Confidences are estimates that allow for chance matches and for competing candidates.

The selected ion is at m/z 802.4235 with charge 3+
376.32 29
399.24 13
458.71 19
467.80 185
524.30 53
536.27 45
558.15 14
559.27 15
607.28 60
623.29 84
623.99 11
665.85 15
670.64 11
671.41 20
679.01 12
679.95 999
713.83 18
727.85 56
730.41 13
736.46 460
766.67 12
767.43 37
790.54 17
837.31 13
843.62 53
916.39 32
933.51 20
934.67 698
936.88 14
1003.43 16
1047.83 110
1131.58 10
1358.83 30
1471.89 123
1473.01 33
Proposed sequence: [TMT6plex]-QAETALC[Carbamidomethyl]QNLLPTEAC[Carbamidomethyl]K[TMT6plex]
Certainty: firm, 99%
Molecular formula: C96[13C]8H175N25[15N]2O33S2
Precursor error: -0.4 ppm
Bonds covered: 9 of 16
Protein match: Ribosome production factor 1 (PAPYR_6219, A0ABQ8UI52)
Precursor neutral mass: 2404.249 Da
Stretches of unproven order: Q1-L6, C7-Q8, P12-T13
Fragment ions: y(1) (376.32) | y(2) (536.27) | y(3) (607.28) | y(4) (736.46) | y(6) (934.67) | y(6)^2+ (467.80) | y(7) (1047.83) | y(7)^2+ (524.30) | b(6) (843.62) | b(8) (1131.58) | b(9)^2+ (623.29) | b(10) (1358.83) | b(10)^2+ (679.95) | b(11) (1471.89) | b(11) 13C (1473.01)

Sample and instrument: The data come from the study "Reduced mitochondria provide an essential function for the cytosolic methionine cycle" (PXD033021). The sample is from Paratrimastix pyriformis. Recorded for this sample: material: cells; tmt channels: differential centrifugation subcellular fractions (LOPIT). The proteins were cleaved with trypsin. Fragmentation: CID; instrument: Orbitrap Fusion. Fragment tolerance: 0.5 m/z.